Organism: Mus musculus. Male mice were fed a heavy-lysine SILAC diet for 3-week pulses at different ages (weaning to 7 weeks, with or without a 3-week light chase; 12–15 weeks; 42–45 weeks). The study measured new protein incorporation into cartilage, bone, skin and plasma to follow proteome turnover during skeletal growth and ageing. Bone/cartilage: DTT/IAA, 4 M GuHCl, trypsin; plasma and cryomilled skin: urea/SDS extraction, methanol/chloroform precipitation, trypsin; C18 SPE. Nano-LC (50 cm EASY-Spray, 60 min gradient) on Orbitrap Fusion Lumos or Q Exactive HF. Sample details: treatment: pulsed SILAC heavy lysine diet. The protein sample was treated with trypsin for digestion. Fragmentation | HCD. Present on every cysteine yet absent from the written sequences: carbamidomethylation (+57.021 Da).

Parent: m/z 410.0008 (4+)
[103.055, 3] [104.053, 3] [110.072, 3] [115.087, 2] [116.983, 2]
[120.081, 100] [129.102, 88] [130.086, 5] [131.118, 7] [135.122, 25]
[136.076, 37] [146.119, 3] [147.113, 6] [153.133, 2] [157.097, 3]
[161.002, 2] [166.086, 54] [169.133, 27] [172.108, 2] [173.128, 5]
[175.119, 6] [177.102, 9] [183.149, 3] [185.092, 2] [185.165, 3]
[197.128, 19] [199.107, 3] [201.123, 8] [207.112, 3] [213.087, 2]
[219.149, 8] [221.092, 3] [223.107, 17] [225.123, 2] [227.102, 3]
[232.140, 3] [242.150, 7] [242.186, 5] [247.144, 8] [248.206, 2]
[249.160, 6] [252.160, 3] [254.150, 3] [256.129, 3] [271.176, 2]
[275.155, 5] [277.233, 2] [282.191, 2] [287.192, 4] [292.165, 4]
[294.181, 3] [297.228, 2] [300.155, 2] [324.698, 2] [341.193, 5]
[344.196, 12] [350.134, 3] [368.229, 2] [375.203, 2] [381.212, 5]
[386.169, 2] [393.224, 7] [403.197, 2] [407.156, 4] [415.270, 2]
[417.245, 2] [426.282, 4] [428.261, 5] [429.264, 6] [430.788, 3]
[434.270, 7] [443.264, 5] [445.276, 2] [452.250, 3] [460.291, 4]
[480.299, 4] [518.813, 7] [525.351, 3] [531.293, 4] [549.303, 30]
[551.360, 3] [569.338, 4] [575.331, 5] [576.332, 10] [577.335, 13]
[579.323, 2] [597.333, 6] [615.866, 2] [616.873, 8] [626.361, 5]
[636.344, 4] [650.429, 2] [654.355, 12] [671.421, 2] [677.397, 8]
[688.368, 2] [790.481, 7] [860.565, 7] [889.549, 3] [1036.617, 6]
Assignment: LYKPVFVLKPASFK
Match probability: 99%
Mass error: -0.7 ppm | Intensity explained: 45% | Bonds covered: 10 of 13 | Protein match: Titin (Ttn, A2ASS6) | Residues: 1460-1473 | Residues whose order the peaks leave open: L1-K3, P4-V5
Marked peaks:
* 120.081 = immonium F
* 129.102 = y1-H2O+
* 130.086 = y1-NH3+
* 136.076 = immonium Y
* 147.113 = y1+
* 249.160 = a2+
* 256.129 = PAS internal
* 275.155 = y5++
* 294.181 = y2+
* 344.196 = PVF internal
* 381.212 = y3+
* 403.197 = PASF internal
* 443.264 = PVFV internal
* 445.276 = y8++
* 452.250 = y4+
* 518.813 = y9++
* 531.293 = y5-H2O+
* 549.303 = y5+
* 616.873 = y11++
* 677.397 = y6+
* 790.481 = y7+
* 889.549 = y8+
* 1036.617 = y9+